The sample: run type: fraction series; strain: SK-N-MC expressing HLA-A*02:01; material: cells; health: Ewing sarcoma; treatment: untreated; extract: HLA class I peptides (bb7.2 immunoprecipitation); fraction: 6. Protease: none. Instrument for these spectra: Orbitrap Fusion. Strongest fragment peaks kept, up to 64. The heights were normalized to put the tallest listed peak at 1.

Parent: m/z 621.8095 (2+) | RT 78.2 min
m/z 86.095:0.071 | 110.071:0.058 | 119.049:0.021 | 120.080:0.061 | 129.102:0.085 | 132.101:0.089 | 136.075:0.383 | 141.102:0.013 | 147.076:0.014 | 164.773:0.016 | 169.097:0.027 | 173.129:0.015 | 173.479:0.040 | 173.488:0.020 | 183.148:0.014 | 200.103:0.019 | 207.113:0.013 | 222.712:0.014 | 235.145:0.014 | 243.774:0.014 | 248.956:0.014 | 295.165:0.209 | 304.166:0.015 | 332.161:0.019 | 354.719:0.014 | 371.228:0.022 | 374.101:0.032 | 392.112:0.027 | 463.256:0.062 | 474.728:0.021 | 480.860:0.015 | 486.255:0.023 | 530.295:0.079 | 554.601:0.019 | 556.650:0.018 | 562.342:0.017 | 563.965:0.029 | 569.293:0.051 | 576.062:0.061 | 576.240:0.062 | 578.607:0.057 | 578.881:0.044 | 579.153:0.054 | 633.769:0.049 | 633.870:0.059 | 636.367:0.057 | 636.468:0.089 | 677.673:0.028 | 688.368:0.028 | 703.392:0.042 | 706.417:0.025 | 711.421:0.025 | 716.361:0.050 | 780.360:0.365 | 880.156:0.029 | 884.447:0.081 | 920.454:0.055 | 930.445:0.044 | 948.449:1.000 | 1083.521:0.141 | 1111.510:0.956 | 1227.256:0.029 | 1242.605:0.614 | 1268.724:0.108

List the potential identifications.
KLEDM(+15.99)FPAYL
Conf.: confident

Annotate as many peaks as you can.
132.101 (y1); 295.165 (y2); 463.256 (y4); 371.228 (b3); 486.255 (b4); 780.360 (b6); 948.449 (b8); 474.728 (b8^2); 1111.510 (b9); 569.293 (b5-64); 716.361 (b6-64); 884.447 (b8-64); 930.445 (b8-18); 920.454 (a8); 1083.521 (a9); 1242.605 (p); 141.102 (int(PA-28)); 169.097 (int(PA)); 332.161 (int(PAY)); 374.101 (int(EDM(+15.99)-18)); 392.112 (int(EDM(+15.99))); 86.095 (immonium L/I); 120.080 (immonium F); 136.075 (immonium Y)

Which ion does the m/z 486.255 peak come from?
The peak at m/z 486.255 is b4: the first 4 residues (KLED), charge 1+.